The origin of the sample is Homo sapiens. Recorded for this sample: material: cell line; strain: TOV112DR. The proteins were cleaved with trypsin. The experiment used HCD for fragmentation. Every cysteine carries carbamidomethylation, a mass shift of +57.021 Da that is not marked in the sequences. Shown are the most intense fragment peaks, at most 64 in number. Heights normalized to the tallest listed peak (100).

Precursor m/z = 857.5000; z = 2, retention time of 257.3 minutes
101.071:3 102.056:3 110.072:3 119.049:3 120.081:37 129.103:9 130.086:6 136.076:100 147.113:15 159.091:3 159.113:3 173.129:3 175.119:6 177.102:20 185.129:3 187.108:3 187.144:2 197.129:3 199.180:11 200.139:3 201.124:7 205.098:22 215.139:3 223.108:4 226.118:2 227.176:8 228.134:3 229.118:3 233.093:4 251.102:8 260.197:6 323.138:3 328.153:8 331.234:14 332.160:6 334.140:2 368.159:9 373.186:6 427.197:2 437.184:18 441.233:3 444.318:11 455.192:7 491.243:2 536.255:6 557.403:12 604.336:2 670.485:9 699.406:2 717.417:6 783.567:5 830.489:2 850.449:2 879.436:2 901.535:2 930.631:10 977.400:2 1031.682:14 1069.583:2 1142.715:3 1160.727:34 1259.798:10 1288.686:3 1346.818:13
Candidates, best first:
- GFYSVETFLLLLALK | 99%
PTMs: none | Chemical formula: C85H132N16O21 | Error: +5.9 ppm | Matched intensity: 83% | Bond coverage: 13 of 14
Fragment annotation: Imm-Y (136.08), Imm-F (120.08), y10 (1160.73), b2 (205.10), a2 (177.10), b4-H2O (437.18), y1 (147.11), y9 (1031.68), y3 (331.23), y12 (1346.82), y5 (557.40), LL-CO internal (199.18), y4 (444.32), y11 (1259.80), y8 (930.63), y1-H2O (129.10), y6 (670.49), b3 (368.16), LL internal (227.18), YS internal (251.10), VE-CO internal (201.12), b4 (455.19), y2 (260.20), y1-NH3 (130.09), b5-H2O (536.26), y7 (783.57), YS-H2O internal (233.09), YS-CO internal (223.11), SV internal (187.11), LA internal (185.13), y10-H2O (1142.72), Imm-E (102.06), VE internal (229.12), SV-CO internal (159.11), a4 (427.20)